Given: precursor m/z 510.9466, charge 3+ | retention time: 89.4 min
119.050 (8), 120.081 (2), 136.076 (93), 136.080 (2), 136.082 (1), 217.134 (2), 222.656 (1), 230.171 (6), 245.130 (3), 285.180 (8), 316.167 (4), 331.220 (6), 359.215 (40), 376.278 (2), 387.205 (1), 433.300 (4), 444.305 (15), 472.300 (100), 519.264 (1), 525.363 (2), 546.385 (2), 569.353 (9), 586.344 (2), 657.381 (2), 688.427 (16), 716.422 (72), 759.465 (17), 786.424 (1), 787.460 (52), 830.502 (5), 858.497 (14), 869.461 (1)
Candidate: (tmt)-SSDFNDFIK(tmt)
Estimated confidence: 0.90
Competing matches: -
Modifications: a TMT 6/10/11-plex tag on the N-terminus and a TMT 6/10/11-plex tag on K9; Monoisotopic mass: 1529.8132 Da; Matched intensity: 2%; Bonds covered: 2 of 8; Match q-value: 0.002; Neutral mass: 1529.818 Da; Residues the ladder does not order: S1-D3, F4-I8
Peak labels:
119.050 8 ?
120.081 2 imm F
136.076 93 ?
136.080 2 ?
136.082 1 ?
217.134 2 ?
222.656 1 ?
230.171 6 tag ion
245.130 3 ?
285.180 8 ?
316.167 4 ?
331.220 6 ?
359.215 40 ?
376.278 2 y1
387.205 1 ?
433.300 4 ?
444.305 15 ?
472.300 100 ?
519.264 1 b3
525.363 2 ?
546.385 2 ?
569.353 9 ?
586.344 2 ?
657.381 2 ?
688.427 16 ?
716.422 72 ?
759.465 17 ?
786.424 1 ?
787.460 52 ?
830.502 5 ?
858.497 14 ?
869.461 1 ?
Further peaks fit a co-eluting peptide: (tmt)-DLAGAETVLGK(tmt), 3+, precursor 511.31. Ions: 433.30 y2, 546.39 y3, 586.34 b4, 657.38 b5, 786.42 b6

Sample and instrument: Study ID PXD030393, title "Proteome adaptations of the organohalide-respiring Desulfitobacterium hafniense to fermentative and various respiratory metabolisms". The sample under study is from Desulfitobacterium hafniense DCB-2. The sample: strain: DCB-2; material: cells; extract: OFF-Gel peptide fraction; fraction: 01. Digestion was done with trypsin. Fragmentation was carried out by HCD, with Orbitrap Fusion Lumos as the instrument.